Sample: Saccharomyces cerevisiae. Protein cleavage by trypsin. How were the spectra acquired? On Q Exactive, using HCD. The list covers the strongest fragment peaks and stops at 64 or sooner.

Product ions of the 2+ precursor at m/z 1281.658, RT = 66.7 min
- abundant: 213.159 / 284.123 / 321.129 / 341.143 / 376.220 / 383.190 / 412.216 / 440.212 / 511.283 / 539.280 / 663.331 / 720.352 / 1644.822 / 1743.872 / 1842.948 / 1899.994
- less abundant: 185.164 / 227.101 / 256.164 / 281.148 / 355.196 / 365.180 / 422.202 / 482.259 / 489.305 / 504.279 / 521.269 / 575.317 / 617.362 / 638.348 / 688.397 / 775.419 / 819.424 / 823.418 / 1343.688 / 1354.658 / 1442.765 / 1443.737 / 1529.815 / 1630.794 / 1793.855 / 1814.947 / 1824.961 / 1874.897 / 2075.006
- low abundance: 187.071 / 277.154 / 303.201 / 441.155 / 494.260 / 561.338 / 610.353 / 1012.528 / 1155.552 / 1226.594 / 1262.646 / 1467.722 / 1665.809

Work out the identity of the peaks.
281.148 y2 +VY | 663.331 y6 | 720.352 y7 +G | 819.424 y8 +V | 1874.897 y19 | 213.159 b2 +VL | 376.220 b3 +Y | 489.305 b4 +L | 617.362 b6 +GA | 688.397 b7 +A | 775.419 b8 +S | 1343.688 b14 | 1442.765 b15 +V | 1644.822 b17 +SD | 1743.872 b18 +V | 1842.948 b19 +V | 1899.994 b20 +G | 1824.961 b19-H2O | 185.164 a2 | 1814.947 a19 | 187.071 internal-EG | 227.101 internal-PE | 256.164 internal-VVG | 277.154 internal-LY | 284.123 internal-GPE | 341.143 internal-GPEG | 383.190 internal-VGPE | 482.259 internal-PEGVV

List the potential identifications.
1. VLYLGAASGTSVSHVSDVVGPEGVVY 0.99